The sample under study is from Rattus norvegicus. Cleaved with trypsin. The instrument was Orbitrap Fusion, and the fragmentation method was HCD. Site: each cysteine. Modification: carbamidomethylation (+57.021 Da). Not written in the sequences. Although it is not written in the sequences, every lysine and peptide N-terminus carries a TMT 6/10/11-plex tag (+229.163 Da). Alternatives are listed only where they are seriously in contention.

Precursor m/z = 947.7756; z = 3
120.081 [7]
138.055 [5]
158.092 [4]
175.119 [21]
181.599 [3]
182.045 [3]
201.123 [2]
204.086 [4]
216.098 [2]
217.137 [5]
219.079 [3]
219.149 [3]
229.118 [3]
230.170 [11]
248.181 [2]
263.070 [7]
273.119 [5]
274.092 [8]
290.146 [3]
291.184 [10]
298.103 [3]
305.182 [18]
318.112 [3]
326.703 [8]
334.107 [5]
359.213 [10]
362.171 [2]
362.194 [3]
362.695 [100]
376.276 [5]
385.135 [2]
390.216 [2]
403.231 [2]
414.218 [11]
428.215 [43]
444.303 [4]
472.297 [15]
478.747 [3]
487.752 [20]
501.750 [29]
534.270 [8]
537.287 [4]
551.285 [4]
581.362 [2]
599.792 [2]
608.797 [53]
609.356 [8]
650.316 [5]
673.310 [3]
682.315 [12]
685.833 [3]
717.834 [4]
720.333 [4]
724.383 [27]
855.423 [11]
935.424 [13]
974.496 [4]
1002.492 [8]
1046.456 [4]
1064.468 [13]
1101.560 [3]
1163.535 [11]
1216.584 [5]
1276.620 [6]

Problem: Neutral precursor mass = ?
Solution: The expression (m/z − 1.00728) × 3 evaluates to 2840.305 Da.

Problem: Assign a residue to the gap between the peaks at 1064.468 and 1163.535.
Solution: The two peaks differ by 99.067; this matches valine (V), residue mass 99.068.

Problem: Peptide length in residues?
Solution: Number of residues: 22.

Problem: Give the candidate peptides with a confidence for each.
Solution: ELHDMFVDM[Oxidation]AMLVESQGEMIDR (confidence 0.98)

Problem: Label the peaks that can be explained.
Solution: b4(2+) (362.695); b8(2+) (608.797); b5(2+) (428.215); b6(2+) (501.750); b4 (724.383); y1 (175.119); b3(2+) (305.182); b2 (472.297); y8 (935.424); y9 (1064.468); b9(2+) (682.315); tag ion (230.170); y10 (1163.535); b5 (855.423); b1 (359.213); b3 (609.356); b6 (1002.492); y4 (534.270); internal DM[Oxidation] (263.070); imm F (120.081); y11 (1276.620); y2-17 (273.119); b8 (1216.584); internal DM[Oxidation]A (334.107); b7(2+) (551.285); y6 (720.333); a6 (974.496); a2 (444.303); y9-18 (1046.456); y1-17 (158.092); b10(2+) (717.834); b7 (1101.560); y2 (290.146); internal M[Oxidation]A (219.079); internal VE (229.118); b9-18(2+) (673.310); internal GEM (318.112); internal FVD (362.171); a3 (581.362); y3 (403.231); internal SQ (216.098); b8-18(2+) (599.792); internal VE-28 (201.123)

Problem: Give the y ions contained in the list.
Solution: y1, y2, y3, y4, y6, y8, y9, y10 and y11.

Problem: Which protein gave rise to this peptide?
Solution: Syntaxin-1B (Stx1b, P61265), residues 210 to 231.

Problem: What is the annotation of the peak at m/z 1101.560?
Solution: m/z 1101.560 = b7; the first 7 residues (ELHDMFV), charge 1+.